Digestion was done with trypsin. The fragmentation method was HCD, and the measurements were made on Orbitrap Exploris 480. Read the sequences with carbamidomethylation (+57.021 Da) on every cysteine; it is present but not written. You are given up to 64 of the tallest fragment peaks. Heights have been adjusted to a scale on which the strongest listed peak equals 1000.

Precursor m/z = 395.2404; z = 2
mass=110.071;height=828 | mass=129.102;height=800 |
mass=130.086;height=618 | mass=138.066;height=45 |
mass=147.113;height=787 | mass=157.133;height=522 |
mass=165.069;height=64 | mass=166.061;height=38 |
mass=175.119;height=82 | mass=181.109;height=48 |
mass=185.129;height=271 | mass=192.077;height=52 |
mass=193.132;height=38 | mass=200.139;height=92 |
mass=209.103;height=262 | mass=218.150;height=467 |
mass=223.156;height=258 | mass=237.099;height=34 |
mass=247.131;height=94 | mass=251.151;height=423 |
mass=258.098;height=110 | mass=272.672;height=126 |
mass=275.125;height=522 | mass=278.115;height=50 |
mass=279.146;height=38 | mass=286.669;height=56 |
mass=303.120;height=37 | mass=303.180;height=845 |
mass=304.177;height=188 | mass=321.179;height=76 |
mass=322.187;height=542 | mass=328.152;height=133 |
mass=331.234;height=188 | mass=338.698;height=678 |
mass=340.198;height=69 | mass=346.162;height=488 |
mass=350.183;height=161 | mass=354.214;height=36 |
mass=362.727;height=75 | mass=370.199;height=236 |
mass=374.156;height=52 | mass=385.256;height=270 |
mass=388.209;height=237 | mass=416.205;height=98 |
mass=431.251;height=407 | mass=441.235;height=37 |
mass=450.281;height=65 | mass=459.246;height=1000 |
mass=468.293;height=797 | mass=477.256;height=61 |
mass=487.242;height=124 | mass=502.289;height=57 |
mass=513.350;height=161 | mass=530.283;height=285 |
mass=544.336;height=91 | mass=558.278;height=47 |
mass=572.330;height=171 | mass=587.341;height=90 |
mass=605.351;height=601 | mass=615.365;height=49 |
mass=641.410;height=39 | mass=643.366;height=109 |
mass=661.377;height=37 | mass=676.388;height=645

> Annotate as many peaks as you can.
[(459.25, "b4"), (303.18, "y5++"), (110.07, "imm. H"), (129.10, "y1-H2O"), (468.29, "y4"), (147.11, "y1"), (338.70, "y6++"), (676.39, "y6"), (130.09, "y1-NH3"), (605.35, "y5"), (322.19, "b3"), (275.13, "HH internal"), (157.13, "a2"), (346.16, "AHH internal"), (218.15, "y2"), (251.15, "HI internal"), (431.25, "a4"), (185.13, "b2"), (209.10, "AH internal"), (223.16, "HI-CO internal"), (388.21, "HHI internal"), (331.23, "y3"), (304.18, "b3-H2O"), (572.33, "b5"), (643.37, "b6"), (247.13, "HH-CO internal"), (200.14, "y2-H2O"), (544.34, "a5"), (450.28, "y4-H2O"), (286.67, "b5++"), (181.11, "AH-CO internal"), (441.24, "b4-H2O")]

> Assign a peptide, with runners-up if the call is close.
IAHHIAK, probability 0.99